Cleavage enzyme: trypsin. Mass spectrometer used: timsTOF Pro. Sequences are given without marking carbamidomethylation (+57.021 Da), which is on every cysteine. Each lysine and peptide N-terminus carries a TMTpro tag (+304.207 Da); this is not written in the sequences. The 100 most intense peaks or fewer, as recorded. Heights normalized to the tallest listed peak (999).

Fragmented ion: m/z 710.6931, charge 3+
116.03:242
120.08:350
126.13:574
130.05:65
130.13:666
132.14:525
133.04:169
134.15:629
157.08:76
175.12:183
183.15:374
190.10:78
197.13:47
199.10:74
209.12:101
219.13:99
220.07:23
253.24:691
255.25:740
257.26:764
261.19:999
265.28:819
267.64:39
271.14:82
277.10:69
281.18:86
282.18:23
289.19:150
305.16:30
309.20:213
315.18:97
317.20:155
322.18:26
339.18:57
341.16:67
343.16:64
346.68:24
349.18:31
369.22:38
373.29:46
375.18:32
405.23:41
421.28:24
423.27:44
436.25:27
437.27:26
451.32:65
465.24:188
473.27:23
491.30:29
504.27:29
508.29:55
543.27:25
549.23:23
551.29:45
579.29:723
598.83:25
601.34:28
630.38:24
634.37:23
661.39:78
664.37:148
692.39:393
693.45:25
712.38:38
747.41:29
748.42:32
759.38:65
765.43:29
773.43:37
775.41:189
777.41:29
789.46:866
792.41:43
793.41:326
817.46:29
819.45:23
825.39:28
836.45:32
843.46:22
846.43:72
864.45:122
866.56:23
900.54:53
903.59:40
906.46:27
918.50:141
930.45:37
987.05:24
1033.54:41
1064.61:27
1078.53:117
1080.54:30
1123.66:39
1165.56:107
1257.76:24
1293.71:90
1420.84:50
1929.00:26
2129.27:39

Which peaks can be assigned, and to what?
y1+ = 175.12, y2+ = 322.18, y4+ = 508.29, y7+ = 789.46, y8+ = 918.50, y9+ = 1078.53, y10+ = 1165.56, b1+ = 465.24, b2+ = 579.29, b4+ = 793.41, b5+ = 864.45, y2-NH3+ = 305.16, b4-H2O+ = 775.41, b5-H2O+ = 846.43, a2+ = 551.29, a3+ = 664.37, a5+ = 836.45, int. PLA = 282.18, immonium F = 120.08, immonium C(cam) = 133.04, tag reporter = 126.13, tag reporter = 130.13, tag reporter = 132.14, tag reporter = 134.15

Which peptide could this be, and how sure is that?
CNLTATSCEPLASVFR
Chance of being right: 0.99
Other contenders: n/a